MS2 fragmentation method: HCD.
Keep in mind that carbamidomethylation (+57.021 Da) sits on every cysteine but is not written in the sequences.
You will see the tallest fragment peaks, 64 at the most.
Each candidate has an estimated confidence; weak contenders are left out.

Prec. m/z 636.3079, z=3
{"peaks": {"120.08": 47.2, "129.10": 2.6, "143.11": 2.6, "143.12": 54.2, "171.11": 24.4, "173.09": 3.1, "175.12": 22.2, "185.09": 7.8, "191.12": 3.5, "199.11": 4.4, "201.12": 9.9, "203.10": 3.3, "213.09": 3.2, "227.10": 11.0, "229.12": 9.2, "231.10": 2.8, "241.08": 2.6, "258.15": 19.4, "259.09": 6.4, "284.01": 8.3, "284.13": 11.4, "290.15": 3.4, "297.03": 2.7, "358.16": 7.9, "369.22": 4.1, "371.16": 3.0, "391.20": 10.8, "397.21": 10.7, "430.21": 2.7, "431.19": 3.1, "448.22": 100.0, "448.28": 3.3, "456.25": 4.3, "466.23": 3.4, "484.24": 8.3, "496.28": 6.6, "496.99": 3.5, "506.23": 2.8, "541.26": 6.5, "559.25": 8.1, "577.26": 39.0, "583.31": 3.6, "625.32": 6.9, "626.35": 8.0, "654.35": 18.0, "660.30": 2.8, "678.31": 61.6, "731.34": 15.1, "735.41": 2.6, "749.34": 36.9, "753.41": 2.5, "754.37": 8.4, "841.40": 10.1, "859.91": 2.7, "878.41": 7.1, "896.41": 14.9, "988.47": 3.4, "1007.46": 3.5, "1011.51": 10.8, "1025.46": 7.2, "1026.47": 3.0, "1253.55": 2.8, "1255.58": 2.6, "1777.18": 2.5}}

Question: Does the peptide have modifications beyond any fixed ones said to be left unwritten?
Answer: No, none to report.

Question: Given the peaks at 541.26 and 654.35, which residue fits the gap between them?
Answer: The residue mass of leucine or isoleucine (L/I) is 113.08, which matches the gap of 113.09.

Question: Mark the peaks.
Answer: 175.12 (y1 +R), 290.15 (y2 +D), 391.20 (y3 +T), 448.22 (y4 +G), 577.26 (y5 +E), 678.31 (y6 +T), 749.34 (y7 +A), 896.41 (y8 +F), 1025.46 (y9 +E), 171.11 (b2 +GI), 258.15 (b3 +S), 484.24 (b5 +PE), 541.26 (b6 +G), 654.35 (b7 +I), 753.41 (b8 +V), 1011.51 (b10 +EE), 430.21 (y4-H2O), 431.19 (y4-NH3), 559.25 (y5-H2O), 660.30 (y6-H2O), 731.34 (y7-H2O), 878.41 (y8-H2O), 466.23 (b5-H2O), 735.41 (b8-H2O), 143.12 (a2), 456.25 (a5), 626.35 (a7), 173.09 (internal AT), 185.09 (internal SP), 199.11 (internal PE-CO), 201.12 (internal IS), 203.10 (internal TE-CO), 213.09 (internal TE-H2O), 227.10 (internal PE), 229.12 (internal VE), 231.10 (internal TE), 241.08 (internal EE-H2O), 259.09 (internal EE), 284.13 (internal PEG), 358.16 (internal VEE), 371.16 (internal SPEG), 397.21 (internal PEGI), 496.28 (internal PEGIV), 625.32 (internal PEGIVE), 120.08 (imm. F)

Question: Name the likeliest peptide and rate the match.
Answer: GISPEGIVEEFATEGTDR 99%

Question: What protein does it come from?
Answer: Tubulin gamma-2 chain (TUBG2, Q9NRH3), residues 30 to 47 (not unique: other genes encoding it, 1).

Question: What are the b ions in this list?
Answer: b2, b3, b5, b6, b7, b8 and b10.